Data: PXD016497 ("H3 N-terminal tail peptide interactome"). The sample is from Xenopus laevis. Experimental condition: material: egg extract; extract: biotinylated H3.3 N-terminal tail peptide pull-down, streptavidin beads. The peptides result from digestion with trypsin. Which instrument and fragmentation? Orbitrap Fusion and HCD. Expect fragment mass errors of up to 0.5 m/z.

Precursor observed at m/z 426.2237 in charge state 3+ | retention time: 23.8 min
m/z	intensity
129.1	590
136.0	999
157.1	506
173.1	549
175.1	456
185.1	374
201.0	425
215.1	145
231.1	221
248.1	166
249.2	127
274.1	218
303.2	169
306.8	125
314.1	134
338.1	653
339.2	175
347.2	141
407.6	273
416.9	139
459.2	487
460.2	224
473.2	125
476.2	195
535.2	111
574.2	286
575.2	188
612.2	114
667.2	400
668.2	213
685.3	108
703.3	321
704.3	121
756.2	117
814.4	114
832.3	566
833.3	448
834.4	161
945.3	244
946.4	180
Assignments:
  175.1 y1+
  303.2 y2+
  314.1 b3-H2O+
  407.6 y7-H2O++
  416.9 y7++
  459.2 y4+
  473.2 y8++
  574.2 b5+ or y5+
  685.3 b6-H2O+ or y6-H2O+
  703.3 y6+ or b6+
  814.4 y7-H2O+
  832.3 y7+
  945.3 y8+
  946.4 y8+ isotope
Peptide: MSLIEEDGVKR
P(correct): 99%
PTMs: none; Chemical formula: C53H93N15O19S; Theoretical neutral mass: 1275.6493 Da; Error: -0.0 ppm; Explained intensity: 32%; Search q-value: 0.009; Neutral mass: 1275.649 Da